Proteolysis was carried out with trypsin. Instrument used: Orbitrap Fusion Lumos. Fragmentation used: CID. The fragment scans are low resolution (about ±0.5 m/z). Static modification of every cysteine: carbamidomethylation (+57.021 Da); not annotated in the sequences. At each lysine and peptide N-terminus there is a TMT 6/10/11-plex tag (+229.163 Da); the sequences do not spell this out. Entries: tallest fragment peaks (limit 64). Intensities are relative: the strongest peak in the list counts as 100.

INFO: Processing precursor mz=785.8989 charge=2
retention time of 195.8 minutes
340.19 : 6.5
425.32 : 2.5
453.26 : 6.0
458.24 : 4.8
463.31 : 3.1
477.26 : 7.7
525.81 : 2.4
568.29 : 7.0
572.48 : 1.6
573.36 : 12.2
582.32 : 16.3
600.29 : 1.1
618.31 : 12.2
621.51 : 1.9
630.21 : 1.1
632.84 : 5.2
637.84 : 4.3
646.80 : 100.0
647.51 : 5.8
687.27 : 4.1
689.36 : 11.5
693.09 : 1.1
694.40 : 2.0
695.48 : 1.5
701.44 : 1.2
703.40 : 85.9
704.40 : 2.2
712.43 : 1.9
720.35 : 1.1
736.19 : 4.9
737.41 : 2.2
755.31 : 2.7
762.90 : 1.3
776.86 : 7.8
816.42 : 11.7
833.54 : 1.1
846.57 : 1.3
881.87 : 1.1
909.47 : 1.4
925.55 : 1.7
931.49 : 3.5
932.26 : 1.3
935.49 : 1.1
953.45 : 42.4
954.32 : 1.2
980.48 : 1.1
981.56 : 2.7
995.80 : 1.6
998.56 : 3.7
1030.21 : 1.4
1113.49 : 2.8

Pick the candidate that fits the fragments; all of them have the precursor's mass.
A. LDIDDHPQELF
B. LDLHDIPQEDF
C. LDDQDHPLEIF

Candidate C. Tally of matched b and y ions: 6 for A, 3 for B and 14 for C.

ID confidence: 99%
Annotation: b9(2+) = 646.80, b10(2+) = 703.40, b6 = 953.45, b8(2+) = 582.32, y5 = 618.31, b3 = 573.36, b5 = 816.42, p-H2O(2+) = 776.86, b6(2+) = 477.26, b2 = 458.24, y8 = 998.56, y9 = 1113.49, y6 = 755.31, b6 iso1 = 954.32